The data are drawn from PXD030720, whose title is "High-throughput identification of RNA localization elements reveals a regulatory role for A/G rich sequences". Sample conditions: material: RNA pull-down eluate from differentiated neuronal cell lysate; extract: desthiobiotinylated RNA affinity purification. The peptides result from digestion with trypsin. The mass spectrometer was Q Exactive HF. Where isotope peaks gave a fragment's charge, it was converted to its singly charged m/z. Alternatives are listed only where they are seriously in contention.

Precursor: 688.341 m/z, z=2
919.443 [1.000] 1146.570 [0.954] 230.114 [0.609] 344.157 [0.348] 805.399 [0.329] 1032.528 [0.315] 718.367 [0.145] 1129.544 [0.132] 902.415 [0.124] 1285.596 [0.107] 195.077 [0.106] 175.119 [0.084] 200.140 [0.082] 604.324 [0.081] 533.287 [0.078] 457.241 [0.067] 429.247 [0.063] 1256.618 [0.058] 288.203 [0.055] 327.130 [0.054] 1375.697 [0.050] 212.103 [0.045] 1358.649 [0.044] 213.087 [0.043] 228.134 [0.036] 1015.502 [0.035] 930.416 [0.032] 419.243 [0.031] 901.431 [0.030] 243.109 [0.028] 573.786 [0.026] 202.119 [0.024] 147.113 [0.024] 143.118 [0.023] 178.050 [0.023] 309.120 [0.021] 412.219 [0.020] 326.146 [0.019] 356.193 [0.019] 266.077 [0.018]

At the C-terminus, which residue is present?
R, arginine.

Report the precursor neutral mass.
Evaluating 2 × (m/z − 1.00728) gives 1374.667 Da.

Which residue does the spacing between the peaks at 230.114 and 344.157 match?
The separation is 114.043, consistent with asparagine (N) at residue mass 114.043.

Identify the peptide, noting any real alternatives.
TQNINSNANMLR
Confidence: firm, 99%
Competing matches: none in contention

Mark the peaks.
175.119 = y1 | 200.140 = int. NI-CO | 202.119 = a2 | 212.103 = b2-H2O | 213.087 = b2-NH3 | 228.134 = int. NI | 230.114 = b2 | 243.109 = int. QN | 288.203 = y2 | 326.146 = b3-H2O | 327.130 = b3-NH3 | 344.157 = b3 | 356.193 = int. QNI | 419.243 = y3 | 429.247 = a4 | 457.241 = b4 | 533.287 = y4 | 573.786 = y10++ | 604.324 = y5 | 718.367 = y6 | 805.399 = y7 | 901.431 = y8-H2O | 902.415 = y8-NH3 | 919.443 = y8 | 1015.502 = y9-NH3 | 1032.528 = y9 | 1129.544 = y10-NH3 | 1146.570 = y10 | 1256.618 = y11-H2O

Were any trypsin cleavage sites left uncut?
Zero missed sites.

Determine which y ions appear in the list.
y1, y2, y3, y4, y5, y6, y7, y8, y9 and y10.

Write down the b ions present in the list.
b2, b3 and b4.

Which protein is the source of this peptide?
Cytoskeleton-associated protein 5 (Ckap5, A2AGT5), residues 1442 to 1453.